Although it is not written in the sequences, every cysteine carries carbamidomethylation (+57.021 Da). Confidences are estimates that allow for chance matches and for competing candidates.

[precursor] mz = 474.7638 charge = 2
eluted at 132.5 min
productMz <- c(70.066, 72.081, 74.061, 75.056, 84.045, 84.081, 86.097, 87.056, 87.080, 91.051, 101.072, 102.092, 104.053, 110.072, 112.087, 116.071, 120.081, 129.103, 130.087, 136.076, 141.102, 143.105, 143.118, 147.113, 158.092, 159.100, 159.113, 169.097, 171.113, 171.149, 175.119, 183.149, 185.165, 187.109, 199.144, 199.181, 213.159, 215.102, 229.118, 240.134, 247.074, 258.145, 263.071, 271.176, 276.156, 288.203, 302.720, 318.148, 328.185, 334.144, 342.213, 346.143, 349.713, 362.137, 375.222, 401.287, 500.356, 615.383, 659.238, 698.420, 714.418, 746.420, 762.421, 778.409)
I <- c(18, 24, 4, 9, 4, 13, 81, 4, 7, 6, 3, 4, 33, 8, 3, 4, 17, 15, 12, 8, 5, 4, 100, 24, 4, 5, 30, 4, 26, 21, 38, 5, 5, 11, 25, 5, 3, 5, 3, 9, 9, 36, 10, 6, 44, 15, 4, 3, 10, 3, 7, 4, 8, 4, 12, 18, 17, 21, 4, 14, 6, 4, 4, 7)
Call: GIM(+31.99)DVLIR
Confidence: fairly high
Molecular formula: C40H73N11O13S; Error: +2.2 ppm; Share of listed intensity explained: 49%; Observed mass: 947.513 Da
Fragment ions: 72.081 (V immonium) | 86.097 (L/I immonium) | 104.053 (M immonium) | 112.087 (R-NH3 immonium) | 143.118 (a2) | 158.092 (y1-NH3) | 171.113 (b2) | 175.119 (y1) | 185.165 (internal VL-CO) | 187.109 (internal DV-CO) | 213.159 (internal VL) | 215.102 (internal DV) | 271.176 (y2-NH3) | 288.203 (y2) | 328.185 (internal DVL) | 334.144 (b3) | 401.287 (y3) | 500.356 (y4) | 615.383 (y5) | 778.409 (y6)

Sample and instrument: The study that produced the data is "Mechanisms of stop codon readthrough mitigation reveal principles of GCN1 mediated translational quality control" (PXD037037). The study covers Caenorhabditis elegans and Homo sapiens. Peptides were produced with trypsin as the protease. Data were collected with HCD fragmentation on Q Exactive HF.